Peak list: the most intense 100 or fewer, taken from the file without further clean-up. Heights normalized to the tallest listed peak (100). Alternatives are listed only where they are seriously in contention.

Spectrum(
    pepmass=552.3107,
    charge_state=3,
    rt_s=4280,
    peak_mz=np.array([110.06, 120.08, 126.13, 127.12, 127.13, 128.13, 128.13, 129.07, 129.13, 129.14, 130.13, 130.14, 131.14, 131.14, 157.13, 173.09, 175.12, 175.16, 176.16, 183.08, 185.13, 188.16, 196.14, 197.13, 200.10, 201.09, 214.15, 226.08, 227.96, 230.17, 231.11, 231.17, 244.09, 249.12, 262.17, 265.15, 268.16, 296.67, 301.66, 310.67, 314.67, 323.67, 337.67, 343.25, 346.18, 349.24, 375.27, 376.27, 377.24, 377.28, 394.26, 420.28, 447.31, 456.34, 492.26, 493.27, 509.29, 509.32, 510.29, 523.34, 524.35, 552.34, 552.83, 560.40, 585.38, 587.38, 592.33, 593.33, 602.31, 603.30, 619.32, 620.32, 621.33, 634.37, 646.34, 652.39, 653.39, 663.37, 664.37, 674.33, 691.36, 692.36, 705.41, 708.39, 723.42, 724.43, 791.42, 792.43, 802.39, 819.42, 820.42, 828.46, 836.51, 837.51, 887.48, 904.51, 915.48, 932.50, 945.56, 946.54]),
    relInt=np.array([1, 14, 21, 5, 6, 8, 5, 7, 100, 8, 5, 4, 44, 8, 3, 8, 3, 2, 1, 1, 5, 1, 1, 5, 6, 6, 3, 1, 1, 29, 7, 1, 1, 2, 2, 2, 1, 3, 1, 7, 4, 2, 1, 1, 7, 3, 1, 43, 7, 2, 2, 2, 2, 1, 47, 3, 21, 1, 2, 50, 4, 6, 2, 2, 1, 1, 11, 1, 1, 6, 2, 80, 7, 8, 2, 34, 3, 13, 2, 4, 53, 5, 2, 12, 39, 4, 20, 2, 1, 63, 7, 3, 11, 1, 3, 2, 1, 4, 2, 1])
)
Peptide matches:
1. [+229.1629]-FDQAQIAEFK[+229.1629], probability 99%
Mods: a TMT 6/10/11-plex tag on the N-terminus and a TMT 6/10/11-plex tag on K10; Molecular formula: C71[13C]8H121N15[15N]2O21; Theoretical neutral mass: 1653.9132 Da; Precursor mass error: -1.8 ppm; Intensity explained: 86%; Bond coverage: 9 of 9; Source protein: Myosin regulatory light chain sqh (sqh, P40423); Position in protein: 28-37; Species: Drosophila melanogaster; Measured neutral mass: 1653.910 Da
Annotated peaks: 120.08 imm(F) | 126.13 reporter ion | 127.12 reporter ion | 127.13 reporter ion | 128.13 reporter ion | 128.13 reporter ion | 129.13 reporter ion | 129.14 reporter ion | 130.13 reporter ion | 130.14 reporter ion | 131.14 reporter ion | 131.14 reporter ion | 157.13 IA-CO internal | 173.09 AE-CO internal | 183.08 AE-H2O internal | 185.13 IA internal | 200.10 QA internal | 201.09 AE internal | 230.17 whole tag | 231.17 whole tag iso1 | 244.09 DQ internal | 262.17 y2++ | 349.24 a1+ | 376.27 y1+ | 377.24 b1+ | 377.28 y1+ iso1 | 492.26 b2+ | 493.27 b2+ iso1 | 523.34 y2+ | 524.35 y2+ iso1 | 592.33 a3+ | 593.33 a3+ iso1 | 602.31 b3-H2O+ | 603.30 b3-NH3+ | 620.32 b3+ | 621.33 b3+ iso1 | 634.37 y3-H2O+ | 652.39 y3+ | 653.39 y3+ iso1 | 663.37 a4+ | 664.37 a4+ iso1 | 674.33 b4-NH3+ | 691.36 b4+ | 692.36 b4+ iso1 | 705.41 y4-H2O+ | 723.42 y4+ | 724.43 y4+ iso1 | 791.42 a5+ | 792.43 a5+ iso1 | 802.39 b5-NH3+ | 819.42 b5+ | 820.42 b5+ iso1 | 836.51 y5+ | 837.51 y5+ iso1 | 904.51 a6+ | 915.48 b6-NH3+ | 932.50 b6+

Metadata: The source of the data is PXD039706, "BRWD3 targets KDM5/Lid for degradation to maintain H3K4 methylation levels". The specimen is from Drosophila melanogaster. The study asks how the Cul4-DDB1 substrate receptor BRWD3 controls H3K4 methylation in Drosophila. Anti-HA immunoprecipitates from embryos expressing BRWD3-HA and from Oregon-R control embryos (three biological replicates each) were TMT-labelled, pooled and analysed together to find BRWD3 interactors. The digestion used trypsin. Fragment spectra were generated by HCD and measured on Orbitrap Fusion.